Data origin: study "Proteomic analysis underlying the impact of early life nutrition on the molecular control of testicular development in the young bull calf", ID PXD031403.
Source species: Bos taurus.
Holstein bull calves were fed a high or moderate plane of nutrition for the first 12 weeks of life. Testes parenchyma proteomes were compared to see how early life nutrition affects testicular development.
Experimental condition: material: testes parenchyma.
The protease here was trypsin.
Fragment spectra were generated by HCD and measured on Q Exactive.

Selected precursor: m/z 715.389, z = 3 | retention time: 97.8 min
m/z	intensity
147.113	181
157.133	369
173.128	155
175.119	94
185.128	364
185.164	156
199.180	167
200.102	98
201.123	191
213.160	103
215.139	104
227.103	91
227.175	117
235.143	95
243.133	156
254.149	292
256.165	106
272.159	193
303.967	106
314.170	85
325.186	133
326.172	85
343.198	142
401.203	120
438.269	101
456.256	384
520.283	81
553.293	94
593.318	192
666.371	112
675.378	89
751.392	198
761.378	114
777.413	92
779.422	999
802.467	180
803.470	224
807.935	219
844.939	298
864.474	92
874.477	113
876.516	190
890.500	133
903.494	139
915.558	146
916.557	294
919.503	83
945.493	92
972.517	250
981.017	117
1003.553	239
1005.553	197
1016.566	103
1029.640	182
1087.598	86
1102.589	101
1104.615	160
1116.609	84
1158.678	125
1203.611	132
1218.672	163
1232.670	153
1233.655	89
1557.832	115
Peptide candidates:
1) ALASLMPEVQVEGLLHPSPR (near certain)
Mods: none
Molecular formula: C95H158N26O28S
Calculated monoisotopic mass: 2143.1460 Da
Intensity explained: 53%
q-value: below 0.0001
From protein: Single-strand selective monofunctional uracil DNA glycosylase (SMUG1, Q59I47)
Organism: Bos taurus
Identified fragments:
ion	m/z
y14++	779.422
y4	456.256
a2	157.133
b2	185.128
b16++	844.939
internal-LAS-H2O	254.149
y9	1005.553
internal-LAS	272.159
y5	593.318
internal-SL	201.123
y8	876.516
y7-NH3	802.467
internal-LL-CO	199.180
y10	1104.615
internal-SL-CO	173.128
y11	1232.670
b4	343.198
b4-H2O	325.186
internal-LL	227.175
y14	1557.832
y12++	666.371
b3	256.165
b5-H2O	438.269
y1	175.119
internal-PE	227.103
y10-NH3	1087.598
internal-PEV	326.172